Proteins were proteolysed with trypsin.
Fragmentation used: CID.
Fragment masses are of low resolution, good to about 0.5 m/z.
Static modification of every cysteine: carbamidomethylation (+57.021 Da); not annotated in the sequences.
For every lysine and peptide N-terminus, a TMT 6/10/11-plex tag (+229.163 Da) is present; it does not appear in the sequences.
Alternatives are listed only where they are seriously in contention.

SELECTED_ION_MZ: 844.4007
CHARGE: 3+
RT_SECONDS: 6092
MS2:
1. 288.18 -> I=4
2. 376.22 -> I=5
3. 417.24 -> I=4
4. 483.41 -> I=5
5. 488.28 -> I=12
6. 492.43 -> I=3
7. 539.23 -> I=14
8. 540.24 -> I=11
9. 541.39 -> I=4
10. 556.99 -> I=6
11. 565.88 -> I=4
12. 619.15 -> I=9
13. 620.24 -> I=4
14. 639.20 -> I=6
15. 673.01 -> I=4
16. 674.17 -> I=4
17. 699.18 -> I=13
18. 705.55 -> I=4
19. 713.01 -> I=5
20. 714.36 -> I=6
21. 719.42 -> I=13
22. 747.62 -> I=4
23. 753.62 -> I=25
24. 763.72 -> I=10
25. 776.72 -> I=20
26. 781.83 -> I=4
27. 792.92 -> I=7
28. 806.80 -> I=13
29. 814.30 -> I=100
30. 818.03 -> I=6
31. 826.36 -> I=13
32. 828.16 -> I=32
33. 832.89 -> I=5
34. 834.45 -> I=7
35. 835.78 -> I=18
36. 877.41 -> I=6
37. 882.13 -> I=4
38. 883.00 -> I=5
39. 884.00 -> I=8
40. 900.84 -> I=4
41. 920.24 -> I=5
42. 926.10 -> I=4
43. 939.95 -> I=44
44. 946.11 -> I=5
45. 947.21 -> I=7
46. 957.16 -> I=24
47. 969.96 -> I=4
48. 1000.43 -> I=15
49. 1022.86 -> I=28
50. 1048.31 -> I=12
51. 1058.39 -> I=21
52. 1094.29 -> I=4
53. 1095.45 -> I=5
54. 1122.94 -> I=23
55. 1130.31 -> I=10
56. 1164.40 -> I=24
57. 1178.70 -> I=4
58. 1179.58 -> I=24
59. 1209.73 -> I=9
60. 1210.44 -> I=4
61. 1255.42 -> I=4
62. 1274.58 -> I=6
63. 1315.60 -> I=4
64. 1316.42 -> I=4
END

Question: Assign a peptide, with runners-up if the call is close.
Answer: EHAEADTFFCFTNLMAEIR [almost certain, 99%]

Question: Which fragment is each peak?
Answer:
288.18 → y2
417.24 → y3
488.28 → y4
619.15 → y5
1094.29 → y9
883.00 → y14++
1130.31 → b8
565.88 → b8++
639.20 → b9++
719.42 → b10++
792.92 → b11++
957.16 → b14++
1022.86 → b15++
1058.39 → b16++
1122.94 → b17++
714.36 → y6-H2O
828.16 → y7-H2O
620.24 → y5 isotope

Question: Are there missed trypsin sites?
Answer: None were missed.

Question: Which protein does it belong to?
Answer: TBC1 domain family member 13 (Tbc1d13, Q8R3D1), residues 252 to 270.